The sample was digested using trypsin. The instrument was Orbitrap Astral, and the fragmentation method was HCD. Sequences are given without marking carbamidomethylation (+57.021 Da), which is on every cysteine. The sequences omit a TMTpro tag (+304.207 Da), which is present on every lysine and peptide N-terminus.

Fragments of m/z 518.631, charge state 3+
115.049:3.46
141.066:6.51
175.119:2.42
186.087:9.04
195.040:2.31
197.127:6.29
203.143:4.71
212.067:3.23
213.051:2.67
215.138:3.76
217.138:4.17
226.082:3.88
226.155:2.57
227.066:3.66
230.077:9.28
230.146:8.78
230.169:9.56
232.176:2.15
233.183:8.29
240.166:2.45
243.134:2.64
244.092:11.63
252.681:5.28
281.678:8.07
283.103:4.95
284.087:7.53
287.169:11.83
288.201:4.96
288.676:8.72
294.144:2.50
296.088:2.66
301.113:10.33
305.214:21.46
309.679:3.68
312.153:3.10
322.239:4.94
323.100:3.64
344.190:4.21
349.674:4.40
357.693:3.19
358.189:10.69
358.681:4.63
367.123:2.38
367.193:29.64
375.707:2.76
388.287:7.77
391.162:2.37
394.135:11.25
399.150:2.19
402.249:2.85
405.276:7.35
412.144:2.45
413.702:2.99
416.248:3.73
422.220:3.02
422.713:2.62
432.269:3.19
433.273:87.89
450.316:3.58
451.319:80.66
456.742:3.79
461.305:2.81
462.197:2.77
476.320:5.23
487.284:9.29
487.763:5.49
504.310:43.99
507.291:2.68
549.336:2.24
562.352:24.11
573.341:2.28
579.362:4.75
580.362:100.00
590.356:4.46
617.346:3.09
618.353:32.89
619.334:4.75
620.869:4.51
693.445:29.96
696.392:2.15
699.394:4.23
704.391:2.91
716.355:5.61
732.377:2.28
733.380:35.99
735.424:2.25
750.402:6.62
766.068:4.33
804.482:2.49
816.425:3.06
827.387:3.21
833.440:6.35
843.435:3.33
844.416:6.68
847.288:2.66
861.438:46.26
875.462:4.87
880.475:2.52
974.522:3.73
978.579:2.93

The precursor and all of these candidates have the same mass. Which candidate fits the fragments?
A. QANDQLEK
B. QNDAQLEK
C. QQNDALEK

Answer: A

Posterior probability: 99%
Peak identities: 580.362 y2 | 433.273 b1 | 451.319 y1 | 861.438 b5 | 504.310 b2 | 733.380 b4 | 618.353 b3 | 693.445 y3 | 562.352 y2-H2O | 305.214 intact tag | 244.092 internal-DQ | 301.113 internal-AND | 487.284 b2-NH3 | 230.077 internal-ND | 186.087 internal-AN | 281.678 y2-H2O^2 | 405.276 a1 | 844.416 b5-NH3 | 833.440 a5 | 716.355 b4-NH3 | 590.356 a3 | 215.138 internal-LE-CO | 974.522 b6 | 843.435 b5-H2O | 402.249 y4-H2O^2 | 243.134 internal-LE | 804.482 y4-NH3